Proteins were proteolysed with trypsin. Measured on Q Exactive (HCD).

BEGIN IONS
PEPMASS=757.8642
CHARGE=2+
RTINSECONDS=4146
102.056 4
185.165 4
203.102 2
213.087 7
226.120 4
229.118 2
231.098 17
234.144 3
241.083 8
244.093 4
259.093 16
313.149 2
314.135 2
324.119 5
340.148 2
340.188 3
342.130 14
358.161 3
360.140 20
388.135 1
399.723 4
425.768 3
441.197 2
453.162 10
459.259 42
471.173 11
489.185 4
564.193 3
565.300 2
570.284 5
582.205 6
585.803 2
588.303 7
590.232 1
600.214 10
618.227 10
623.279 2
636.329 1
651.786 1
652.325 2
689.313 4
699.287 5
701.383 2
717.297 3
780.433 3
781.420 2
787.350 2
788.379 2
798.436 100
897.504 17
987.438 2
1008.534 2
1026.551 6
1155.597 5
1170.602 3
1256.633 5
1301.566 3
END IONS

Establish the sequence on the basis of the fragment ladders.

The precursor sits at m/z 757.8642 with charge 2+, so the neutral mass is 1513.714 Da.

Take water plus a proton (19.018) as the start and read the y series from the C-terminus:
y2 234.144: +215.126 = a mass that would fit K + S
y4 459.259: +225.115 = a mass that would fit P + Q
y5 588.303: +129.044 = E
y6 701.383: +113.080 = L/I
y7 798.436: +97.053 = P
y8 897.504: +99.068 = V
y9 1026.551: +129.047 = E
y10 1155.597: +129.046 = E
y11 1256.633: +101.036 = T
Interval from the last y ion to the full peptide (MH+): 258.09 = a mass that would fit E + E

b ions read from the N-terminal end; the starting point is a proton (1.007):
b2 259.093: +258.086 = a mass that would fit E + E
b3 360.140: +101.047 = T
b4 489.185: +129.045 = E
b5 618.227: +129.042 = E
b6 717.297: +99.070 = V

Reading, N- to C-terminus: [gap 258.086]TEEVPLE[gap 225.115][gap 215.126] (unresolved stretches are given as masses). Mass does not tell L from I, so L stands for either.

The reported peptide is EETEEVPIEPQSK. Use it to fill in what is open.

258.086 = EE (calculated 258.085)
225.115 = PQ (calculated 225.111)
215.126 = SK (calculated 215.127)
Calculated mass 1513.715 Da; observed 1513.714 Da.

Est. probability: 0.99
Fragment assignments: 798.436 [y7+], 459.259 [y4+], 360.140 [b3+], 231.098 [a2+], 897.504 [y8+], 259.093 [b2+], 342.130 [b3-H2O+], 471.173 [b4-H2O+], 600.214 [b5-H2O+], 618.227 [b5+], 241.083 [b2-H2O+], 588.303 [y5+], 1026.551 [y9+], 1155.597 [y10+], 1256.633 [y11+], 570.284 [y5-H2O+], 699.287 [b6-H2O+], 399.723 [y7++], 489.185 [b4+], 102.056 [a1+], 226.120 [internal PQ], 780.433 [y7-H2O+], 717.297 [b6+], 358.161 [internal EEV], 340.188 [internal PIE], 234.144 [y2+], 565.300 [internal PIEPQ], 229.118 [internal EV], 1008.534 [y9-H2O+], 313.149 [internal PQS], 701.383 [y6+], 340.148 [internal EEV-H2O], 781.420 [y7-NH3+], 590.232 [a5+]